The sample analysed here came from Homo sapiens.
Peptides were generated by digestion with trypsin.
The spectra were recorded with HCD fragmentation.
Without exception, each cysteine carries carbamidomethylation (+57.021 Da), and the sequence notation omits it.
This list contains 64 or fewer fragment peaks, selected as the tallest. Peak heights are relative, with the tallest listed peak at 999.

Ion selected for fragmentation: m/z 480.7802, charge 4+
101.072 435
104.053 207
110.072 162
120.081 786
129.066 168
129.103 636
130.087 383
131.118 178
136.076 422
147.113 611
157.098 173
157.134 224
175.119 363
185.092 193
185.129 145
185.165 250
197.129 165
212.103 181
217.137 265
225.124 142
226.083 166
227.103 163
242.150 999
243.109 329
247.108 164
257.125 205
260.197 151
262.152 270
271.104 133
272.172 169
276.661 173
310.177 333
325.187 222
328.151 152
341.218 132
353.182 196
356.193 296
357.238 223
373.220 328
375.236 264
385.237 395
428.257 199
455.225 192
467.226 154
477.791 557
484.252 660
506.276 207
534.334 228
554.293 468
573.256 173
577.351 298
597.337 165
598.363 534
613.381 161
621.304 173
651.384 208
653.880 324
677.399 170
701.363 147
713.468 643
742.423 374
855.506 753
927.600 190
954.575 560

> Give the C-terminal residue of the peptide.
It is lysine (K).

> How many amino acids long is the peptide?
Residues: 17.

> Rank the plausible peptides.
LQNQLQGAIVIERPNVK [0.99]

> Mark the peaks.
- immonium Q, 101.072
- y_1-H2O, 129.103
- y_1-NH3, 130.087
- y_1, 147.113
- b_2-NH3, 225.124
- b_2, 242.150
- int. QGA, 257.125
- int. GAIV, 341.218
- b_3, 356.193
- y_7++, 428.257
- b_4-NH3, 467.226
- y_8++, 477.791
- b_4, 484.252
- y_9++, 534.334
- b_5, 597.337
- y_11++, 598.363
- y_5, 613.381
- y_12-NH3++, 653.880
- y_6, 742.423
- y_7, 855.506
- y_8, 954.575